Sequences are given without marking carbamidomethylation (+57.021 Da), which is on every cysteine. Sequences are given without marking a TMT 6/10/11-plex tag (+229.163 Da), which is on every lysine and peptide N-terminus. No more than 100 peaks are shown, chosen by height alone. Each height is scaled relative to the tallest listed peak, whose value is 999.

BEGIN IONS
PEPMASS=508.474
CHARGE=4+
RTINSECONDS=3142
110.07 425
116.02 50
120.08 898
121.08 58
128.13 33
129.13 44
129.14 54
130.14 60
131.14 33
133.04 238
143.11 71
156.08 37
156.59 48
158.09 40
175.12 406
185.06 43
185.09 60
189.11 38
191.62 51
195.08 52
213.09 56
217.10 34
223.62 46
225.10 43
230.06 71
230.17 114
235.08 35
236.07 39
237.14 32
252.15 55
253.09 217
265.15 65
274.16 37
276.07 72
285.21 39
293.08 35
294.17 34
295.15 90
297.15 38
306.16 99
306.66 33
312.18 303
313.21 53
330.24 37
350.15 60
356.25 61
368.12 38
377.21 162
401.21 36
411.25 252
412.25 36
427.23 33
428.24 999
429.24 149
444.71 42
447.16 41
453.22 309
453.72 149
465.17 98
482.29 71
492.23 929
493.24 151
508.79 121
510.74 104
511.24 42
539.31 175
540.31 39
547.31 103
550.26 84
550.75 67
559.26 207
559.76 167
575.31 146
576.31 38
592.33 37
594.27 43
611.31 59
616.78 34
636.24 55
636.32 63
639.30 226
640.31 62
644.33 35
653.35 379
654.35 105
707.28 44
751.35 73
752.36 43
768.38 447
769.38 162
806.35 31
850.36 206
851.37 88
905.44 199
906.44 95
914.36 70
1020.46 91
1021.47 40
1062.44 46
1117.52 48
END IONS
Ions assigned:
m/z 175.12: y1 +R
m/z 312.18: y2 +H
m/z 156.59: y2²⁺
m/z 411.25: y3 +V
m/z 482.29: y4 +A
m/z 539.31: y5 +G
m/z 653.35: y6 +N
m/z 768.38: y7 +D
m/z 905.44: y8 +H
m/z 453.22: y8²⁺
m/z 1020.46: y9 +D
m/z 510.74: y9²⁺
m/z 1117.52: y10 +P
m/z 559.26: y10²⁺
m/z 616.78: y11²⁺ +D
m/z 377.21: b1 +M[Oxidation]
m/z 492.23: b2 +D
m/z 639.30: b3 +F
m/z 914.36: b5 +CD
m/z 158.09: y1-NH3
m/z 294.17: y2-H2O
m/z 295.15: y2-NH3
m/z 636.32: y6-NH3
m/z 751.35: y7-NH3
m/z 444.71: y8-NH3²⁺
m/z 550.26: y10-H2O²⁺
m/z 428.24: b2-CH4SO
m/z 575.31: b3-CH4SO
m/z 850.36: b5-CH4SO
m/z 1062.44: b7-CH4SO
m/z 611.31: a3
m/z 185.09: internal DP-CO
m/z 213.09: internal DP
m/z 225.10: internal DH-CO
m/z 237.14: internal VH
m/z 253.09: internal DH
m/z 276.07: internal CD
m/z 350.15: internal PDH
m/z 368.12: internal DHD
m/z 465.17: internal DPDH
m/z 636.24: internal PDHDNG
m/z 110.07: imm. H
m/z 120.08: imm. F
m/z 133.04: imm. C(cam)
m/z 230.17: intact tag
m/z 128.13: tag reporter
m/z 129.13: tag reporter
m/z 129.14: tag reporter
m/z 130.14: tag reporter
m/z 131.14: tag reporter
m/z 121.08: imm. F+i
m/z 412.25: y3+i
m/z 429.24: b2-CH4SO+i
m/z 453.72: y8²⁺+i
m/z 493.24: b2+i
m/z 511.24: y9²⁺+i
m/z 540.31: y5+i
m/z 550.75: y10-H2O²⁺+i
m/z 559.76: y10²⁺+i
m/z 576.31: b3-CH4SO+i
m/z 640.31: b3+i
m/z 654.35: y6+i
m/z 752.36: y7-NH3+i
m/z 769.38: y7+i
m/z 851.37: b5-CH4SO+i
m/z 906.44: y8+i
m/z 1021.47: y9+i
Top candidate: M[Oxidation]DFCDPDHDNGAVHR
Match confidence: 99%
Modifications: oxidation on M1
Share of listed intensity explained: 86%
Bond coverage: 14 of 14
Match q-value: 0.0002
Organism: Desulfitobacterium hafniense
Neutral mass: 2029.867 Da
Residues the ladder does not order: none

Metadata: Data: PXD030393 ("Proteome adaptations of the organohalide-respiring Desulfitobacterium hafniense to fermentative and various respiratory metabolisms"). Organism(s): Desulfitobacterium hafniense DCB-2. Sample conditions: strain: DCB-2; material: cells; extract: OFF-Gel peptide fraction; fraction: 02. Proteolysis: trypsin. The mass spectrometer used was Orbitrap Fusion Lumos, with HCD as the fragmentation method.